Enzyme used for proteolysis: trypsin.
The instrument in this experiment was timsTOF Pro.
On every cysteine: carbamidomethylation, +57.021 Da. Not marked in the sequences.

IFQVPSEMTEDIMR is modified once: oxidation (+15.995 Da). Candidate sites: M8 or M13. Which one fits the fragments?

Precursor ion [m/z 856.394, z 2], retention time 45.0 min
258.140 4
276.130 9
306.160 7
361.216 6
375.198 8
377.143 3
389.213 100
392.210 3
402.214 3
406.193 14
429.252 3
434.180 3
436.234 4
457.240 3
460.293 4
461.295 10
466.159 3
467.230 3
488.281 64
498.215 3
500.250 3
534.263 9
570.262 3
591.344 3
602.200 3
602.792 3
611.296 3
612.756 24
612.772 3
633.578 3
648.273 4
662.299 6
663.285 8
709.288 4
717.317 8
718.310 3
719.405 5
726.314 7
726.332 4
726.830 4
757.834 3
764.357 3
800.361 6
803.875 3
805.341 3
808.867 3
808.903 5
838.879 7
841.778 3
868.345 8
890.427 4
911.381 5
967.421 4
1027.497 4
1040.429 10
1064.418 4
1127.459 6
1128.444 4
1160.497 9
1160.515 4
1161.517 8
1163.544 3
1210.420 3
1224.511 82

The site of modification is M8; the peptide is IFQVPSEM(+15.99)TEDIMR. ion(s): y2 at 306.160, y4 at 534.263 and y6 at 764.357 | fits: M8 | does not fit: M13.

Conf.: confident
Fragment matches:
m/z 306.160: y2
m/z 534.263: y4
m/z 764.357: y6
m/z 911.381: y7
m/z 1040.429: y8
m/z 1127.459: y9
m/z 1224.511: y10
m/z 612.772: y10++
m/z 662.299: y11++
m/z 726.332: y12++
m/z 389.213: b3
m/z 488.281: b4
m/z 402.214: y3-NH3
m/z 717.317: y12-H2O++
m/z 1160.515: b10-H2O
m/z 1161.517: b10-NH3
m/z 361.216: a3
m/z 276.130: int. FQ
m/z 375.198: int. FQV
m/z 726.830: y12++ isotope